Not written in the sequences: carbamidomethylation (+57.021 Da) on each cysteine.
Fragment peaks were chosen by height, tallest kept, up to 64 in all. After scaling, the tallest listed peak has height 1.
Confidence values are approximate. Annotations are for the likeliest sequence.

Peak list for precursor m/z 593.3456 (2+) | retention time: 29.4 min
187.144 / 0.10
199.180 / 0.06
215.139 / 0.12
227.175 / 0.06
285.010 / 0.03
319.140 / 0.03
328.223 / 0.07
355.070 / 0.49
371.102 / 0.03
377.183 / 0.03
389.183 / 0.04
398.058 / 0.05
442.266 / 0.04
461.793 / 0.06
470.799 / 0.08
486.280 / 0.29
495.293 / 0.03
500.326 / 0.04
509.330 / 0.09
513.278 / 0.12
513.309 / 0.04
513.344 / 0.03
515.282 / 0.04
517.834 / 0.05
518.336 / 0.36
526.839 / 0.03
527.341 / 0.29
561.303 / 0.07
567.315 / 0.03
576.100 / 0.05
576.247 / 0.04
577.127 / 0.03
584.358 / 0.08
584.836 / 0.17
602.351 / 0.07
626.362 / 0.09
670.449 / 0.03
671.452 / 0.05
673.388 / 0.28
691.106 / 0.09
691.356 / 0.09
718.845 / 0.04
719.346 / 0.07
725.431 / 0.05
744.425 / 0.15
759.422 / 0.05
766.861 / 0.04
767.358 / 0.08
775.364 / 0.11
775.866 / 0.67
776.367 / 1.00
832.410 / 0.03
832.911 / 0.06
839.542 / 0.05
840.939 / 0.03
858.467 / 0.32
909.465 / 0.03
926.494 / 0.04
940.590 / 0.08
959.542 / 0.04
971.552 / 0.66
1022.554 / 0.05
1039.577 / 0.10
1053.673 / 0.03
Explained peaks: 602.351 is y5, 673.388 is y6, 744.425 is y7, 858.467 is y8, 971.552 is y9, 486.280 is y9^2+, 215.139 is b2, 328.223 is b3, 442.266 is b4, 926.494 is b9, 1039.577 is b10, 495.293 is b5-H2O, 567.315 is b6-NH3, 909.465 is b9-NH3, 1022.554 is b10-NH3, 187.144 is a2, 584.836 is parent-NH3^2+
Candidates, best first:
1) TILNAANEVIK - very high
PTMs: none
Calculated monoisotopic mass: 1184.6765 Da
Error: +0.1 ppm
Bond coverage: 7 of 10
Source protein: ATP-dependent DNA helicase PcrA (pcrA, P64318)
Residues: 287-297
Protein's organism: Staphylococcus aureus
Precursor neutral mass: 1184.677 Da

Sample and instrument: Biological source: Staphylococcus aureus. The protease used was trypsin. MS/MS on LTQ Orbitrap, fragmentation by CID.